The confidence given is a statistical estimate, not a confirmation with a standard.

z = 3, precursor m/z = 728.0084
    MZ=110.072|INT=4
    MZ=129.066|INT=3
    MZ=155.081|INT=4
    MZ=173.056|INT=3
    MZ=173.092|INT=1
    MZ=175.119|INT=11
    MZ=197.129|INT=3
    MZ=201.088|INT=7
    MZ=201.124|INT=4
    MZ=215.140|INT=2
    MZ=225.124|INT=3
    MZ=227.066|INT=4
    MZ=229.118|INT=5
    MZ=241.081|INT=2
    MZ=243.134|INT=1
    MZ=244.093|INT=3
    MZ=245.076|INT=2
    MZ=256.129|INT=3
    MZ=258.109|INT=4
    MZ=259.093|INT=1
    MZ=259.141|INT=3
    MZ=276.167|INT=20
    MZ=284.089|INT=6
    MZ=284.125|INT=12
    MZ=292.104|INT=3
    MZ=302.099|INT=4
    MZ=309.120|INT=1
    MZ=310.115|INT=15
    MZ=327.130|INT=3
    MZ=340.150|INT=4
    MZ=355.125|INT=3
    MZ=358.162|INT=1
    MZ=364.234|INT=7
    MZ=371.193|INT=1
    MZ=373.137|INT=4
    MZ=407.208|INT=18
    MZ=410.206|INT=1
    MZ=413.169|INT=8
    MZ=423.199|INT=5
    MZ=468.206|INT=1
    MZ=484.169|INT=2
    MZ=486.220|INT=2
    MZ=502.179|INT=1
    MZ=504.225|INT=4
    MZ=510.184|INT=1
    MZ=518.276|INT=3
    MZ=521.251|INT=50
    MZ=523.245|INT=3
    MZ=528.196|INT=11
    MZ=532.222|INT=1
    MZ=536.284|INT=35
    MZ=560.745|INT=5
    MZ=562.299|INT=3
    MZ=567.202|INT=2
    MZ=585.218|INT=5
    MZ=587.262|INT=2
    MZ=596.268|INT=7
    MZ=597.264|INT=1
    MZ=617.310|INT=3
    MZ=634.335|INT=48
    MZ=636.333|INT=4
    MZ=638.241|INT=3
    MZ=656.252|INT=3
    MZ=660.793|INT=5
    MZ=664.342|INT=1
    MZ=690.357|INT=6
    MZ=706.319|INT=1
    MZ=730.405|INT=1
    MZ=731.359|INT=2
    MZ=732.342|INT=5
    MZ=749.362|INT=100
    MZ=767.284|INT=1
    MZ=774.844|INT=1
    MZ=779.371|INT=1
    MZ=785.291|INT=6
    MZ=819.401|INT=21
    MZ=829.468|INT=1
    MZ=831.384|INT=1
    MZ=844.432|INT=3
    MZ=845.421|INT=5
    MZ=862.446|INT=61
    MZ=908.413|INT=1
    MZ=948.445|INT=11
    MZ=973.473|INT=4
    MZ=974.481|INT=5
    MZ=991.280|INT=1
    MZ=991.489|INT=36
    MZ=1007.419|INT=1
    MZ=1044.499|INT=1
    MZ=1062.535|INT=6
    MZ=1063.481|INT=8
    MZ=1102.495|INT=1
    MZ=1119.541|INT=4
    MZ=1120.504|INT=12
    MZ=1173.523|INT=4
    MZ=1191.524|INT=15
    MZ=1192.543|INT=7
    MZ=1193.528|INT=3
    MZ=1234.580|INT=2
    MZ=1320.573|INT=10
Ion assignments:
175.119,y1+
276.167,y2+
407.208,y3+
521.251,y4+
634.335,y5+
749.362,y6+
862.446,y7+
991.489,y8+
1062.535,y9+
1119.541,y10+
1234.580,y11+
364.234,b3+
536.284,b5+
690.357,b7+
819.401,b8+
410.206,b8++
948.445,b9+
1063.481,b10+
560.745,b11++
1191.524,b12+
596.268,b12++
1320.573,b13+
660.793,b13++
774.844,b15++
831.384,b16++
259.141,y2-NH3+
504.225,y4-NH3+
617.310,y5-NH3+
731.359,y6-H2O+
732.342,y6-NH3+
844.432,y7-H2O+
845.421,y7-NH3+
973.473,y8-H2O+
518.276,b5-H2O+
1173.523,b12-H2O+
587.262,b12-H2O++
129.066,int GA
155.081,int PG
173.056,int GD
173.092,int AE-CO
201.088,int AE
201.124,int LD-CO
215.140,int EL-CO
225.124,int EL-H2O
227.066,int ED-H2O
229.118,int LD
241.081,int EE-H2O
243.134,int EL
244.093,int DGA
245.076,int ED
258.109,int GAE
259.093,int EE
284.089,int EDG-H2O
284.125,int PGE
302.099,int EDG
310.115,int HGD
327.130,int GDPG
340.150,int ELD-H2O
358.162,int ELD
371.193,int GAEL
373.137,int EDGA
413.169,int PGEE
423.199,int LHGD
528.196,int PGEED
585.218,int PGEEDG
110.072,immonium H
974.481,y8-H2O+ iso1
Top candidate: LLHGDPGEEDGAELDLNMTR (confidence 99%)
Modified residues: none | Elemental formula: C90H144N26O35S | Calculated mass: 2181.0008 Da | Error: +1.2 ppm | Matched intensity: 89% | Protein: Platelet-derived growth factor subunit B (PDGFB, P01127) | Location: 47-66 | Species: Homo sapiens

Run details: Taxonomy: Homo sapiens. Proteins were proteolysed with trypsin. Fragmented using HCD.